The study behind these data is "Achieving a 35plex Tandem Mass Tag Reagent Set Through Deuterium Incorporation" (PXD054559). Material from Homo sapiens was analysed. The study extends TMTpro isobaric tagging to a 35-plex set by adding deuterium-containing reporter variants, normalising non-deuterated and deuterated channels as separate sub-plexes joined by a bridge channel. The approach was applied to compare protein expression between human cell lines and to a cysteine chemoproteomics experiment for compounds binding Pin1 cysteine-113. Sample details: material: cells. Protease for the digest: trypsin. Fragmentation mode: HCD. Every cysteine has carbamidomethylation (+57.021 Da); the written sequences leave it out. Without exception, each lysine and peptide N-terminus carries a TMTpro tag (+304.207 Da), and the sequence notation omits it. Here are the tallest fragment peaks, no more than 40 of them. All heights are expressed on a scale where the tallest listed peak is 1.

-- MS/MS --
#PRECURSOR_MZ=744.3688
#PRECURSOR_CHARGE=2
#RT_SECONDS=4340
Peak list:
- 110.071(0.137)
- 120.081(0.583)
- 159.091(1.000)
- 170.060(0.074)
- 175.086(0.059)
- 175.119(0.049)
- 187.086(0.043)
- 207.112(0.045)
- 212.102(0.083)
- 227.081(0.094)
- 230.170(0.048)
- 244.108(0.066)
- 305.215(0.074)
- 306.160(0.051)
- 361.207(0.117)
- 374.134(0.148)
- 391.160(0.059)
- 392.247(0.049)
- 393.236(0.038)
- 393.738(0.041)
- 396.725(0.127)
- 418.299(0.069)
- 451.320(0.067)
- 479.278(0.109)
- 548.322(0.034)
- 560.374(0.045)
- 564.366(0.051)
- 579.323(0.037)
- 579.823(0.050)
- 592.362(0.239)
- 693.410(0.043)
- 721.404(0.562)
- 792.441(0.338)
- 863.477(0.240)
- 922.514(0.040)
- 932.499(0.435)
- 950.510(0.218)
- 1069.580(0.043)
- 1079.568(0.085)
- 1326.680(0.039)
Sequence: SSLEAASFWGE
Estimated confidence: 99%
Other candidates: nothing close
Mods: only the fixed ones | Elemental formula: C61[13C]7H99N13[15N]2O22 | Monoisotopic mass: 1486.7265 Da | Intensity explained: 73% | Bond coverage: 8 of 10 | Protein: Serine/threonine-protein kinase RIO2 (RIOK2, Q9BVS4) | Species: Homo sapiens | Neutral mass: 1486.723 Da | Order not fixed by the main ion series: W9-E11
Fragment matches: immonium F = 120.081 | immonium W = 159.091 | int. WG = 244.108 | cleaved tag = 305.215 | y3 = 391.160 | b1 = 392.247 | b2 = 479.278 | a3 = 564.366 | b3 = 592.362 | a4 = 693.410 | b4 = 721.404 | b5 = 792.441 | b6 = 863.477 | a7 = 922.514 | b7-H2O = 932.499 | b7 = 950.510 | b8-H2O = 1079.568